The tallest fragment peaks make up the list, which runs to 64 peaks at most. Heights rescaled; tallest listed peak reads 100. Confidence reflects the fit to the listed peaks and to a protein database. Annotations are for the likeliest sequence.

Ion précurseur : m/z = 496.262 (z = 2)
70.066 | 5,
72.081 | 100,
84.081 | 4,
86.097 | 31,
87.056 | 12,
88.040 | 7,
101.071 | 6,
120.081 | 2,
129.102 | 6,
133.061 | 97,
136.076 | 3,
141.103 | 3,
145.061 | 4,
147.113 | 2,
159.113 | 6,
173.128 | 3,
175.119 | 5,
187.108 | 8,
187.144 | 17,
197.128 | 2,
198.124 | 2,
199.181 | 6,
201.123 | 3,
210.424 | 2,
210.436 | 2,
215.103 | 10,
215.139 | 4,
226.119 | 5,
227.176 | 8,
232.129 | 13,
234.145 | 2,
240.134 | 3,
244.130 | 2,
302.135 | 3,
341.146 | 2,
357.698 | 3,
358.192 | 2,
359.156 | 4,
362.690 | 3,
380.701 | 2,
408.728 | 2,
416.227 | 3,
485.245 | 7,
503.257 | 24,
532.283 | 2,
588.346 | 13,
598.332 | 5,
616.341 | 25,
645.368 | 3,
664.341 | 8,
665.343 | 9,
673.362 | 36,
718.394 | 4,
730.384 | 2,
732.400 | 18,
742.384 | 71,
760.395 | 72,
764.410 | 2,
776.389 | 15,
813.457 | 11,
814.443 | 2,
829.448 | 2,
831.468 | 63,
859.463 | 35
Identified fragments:
72.081	immonium V
133.061	y1
760.395	b8
742.384	b8-H2O
831.468	a9
673.362	b7
859.463	b9
86.097	immonium L/I
616.341	b6
503.257	b5
732.400	a8
588.346	a6
232.129	y2
87.056	immonium N
215.103	y2-NH3
187.108	internal SV
485.245	b5-H2O
159.113	internal SV-CO
598.332	b6-H2O
226.119	internal GSV-H2O
145.061	internal GS
359.156	y4-NH3
173.128	internal SL-CO
302.135	y3-NH3
645.368	a7
416.227	b4
201.123	internal SL
380.701	b8++
244.130	internal GSV
Candidates:
#1 RGTTSLGSVN	0.99
Modifications: none; Molecular formula: C39H70N14O16; Intensity explained: 81%; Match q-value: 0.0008; Source protein: Uncharacterized protein (NVIE_016740, A0A060HS03); Position in protein: 88-97; Protein's organism: Nitrososphaera viennensis; Observed mass: 990.509 Da

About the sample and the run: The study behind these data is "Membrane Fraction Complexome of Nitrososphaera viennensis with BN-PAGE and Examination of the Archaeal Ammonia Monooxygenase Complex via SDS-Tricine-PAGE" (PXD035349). The sample was taken from Nitrososphaera viennensis EN76. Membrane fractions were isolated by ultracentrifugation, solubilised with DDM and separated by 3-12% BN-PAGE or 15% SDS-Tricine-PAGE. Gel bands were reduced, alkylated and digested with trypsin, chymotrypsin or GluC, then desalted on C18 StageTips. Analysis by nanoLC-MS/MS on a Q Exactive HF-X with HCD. Conditions of this sample: strain: EN76; material: membrane fraction; medium: freshwater medium with ammonium chloride and pyruvate; setting: continuous bioreactor culture; extract: n-dodecyl-beta-D-maltoside solubilised membrane proteins, gel bands. The proteins underwent trypsin digestion. The peak lists were processed by MaxQuant, which moves fragments of known charge to their 1+ m/z.